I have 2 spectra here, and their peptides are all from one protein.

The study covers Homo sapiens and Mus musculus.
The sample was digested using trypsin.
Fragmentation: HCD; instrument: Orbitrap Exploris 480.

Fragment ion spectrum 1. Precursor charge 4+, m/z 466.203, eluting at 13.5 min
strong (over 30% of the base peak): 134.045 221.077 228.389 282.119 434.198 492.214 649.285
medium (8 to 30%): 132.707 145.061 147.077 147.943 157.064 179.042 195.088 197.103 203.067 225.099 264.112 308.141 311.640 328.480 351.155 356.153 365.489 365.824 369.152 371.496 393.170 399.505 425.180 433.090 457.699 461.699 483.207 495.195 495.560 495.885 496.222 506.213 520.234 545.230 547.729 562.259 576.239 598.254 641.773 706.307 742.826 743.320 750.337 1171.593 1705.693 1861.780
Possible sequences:
1) SGHSGSHHSHTTSQGRSD: 99%
Assigned peaks: 134.045 (y1) | 145.061 (b2) | 195.088 (internal-GH) | 197.103 (internal-HS-CO) | 203.067 (y2-H2O) | 221.077 (y2) | 225.099 (internal-HS) | 264.112 (b3-H2O) | 282.119 (b3) | 369.152 (b4) | 371.496 (b11³⁺) | 434.198 (y4) | 461.699 (p-H2O⁴⁺) | 495.195 (b6-H2O) | 495.885 (b15³⁺) | 496.222 (b15³⁺ isotope) | 506.213 (b10²⁺) | 545.230 (y5-NH3) | 547.729 (b11-H2O²⁺) | 562.259 (y5) | 598.254 (b12-H2O²⁺) | 641.773 (b13-H2O²⁺) | 649.285 (y6) | 743.320 (b15²⁺) | 750.337 (y7)

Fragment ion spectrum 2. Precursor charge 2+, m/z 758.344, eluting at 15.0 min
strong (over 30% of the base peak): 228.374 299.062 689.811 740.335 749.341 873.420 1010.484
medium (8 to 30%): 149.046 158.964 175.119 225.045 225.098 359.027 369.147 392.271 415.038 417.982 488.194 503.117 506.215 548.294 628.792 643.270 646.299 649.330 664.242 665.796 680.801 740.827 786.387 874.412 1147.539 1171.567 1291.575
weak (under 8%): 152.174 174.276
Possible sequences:
1) HSGSHHSHTTSQGR: 99%
Assigned peaks: 175.119 (y1) | 225.098 (b2) | 369.147 (b4) | 488.194 (b5-H2O) | 506.215 (b5) | 643.270 (b6) | 646.299 (y12²⁺) | 649.330 (y6) | 680.801 (y13-H2O²⁺) | 689.811 (y13²⁺) | 749.341 (p-H2O²⁺) | 786.387 (y7) | 873.420 (y8) | 1010.484 (y9) | 1147.539 (y10) | 1291.575 (y12)

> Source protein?
Filaggrin (FLG, P20930, Homo sapiens).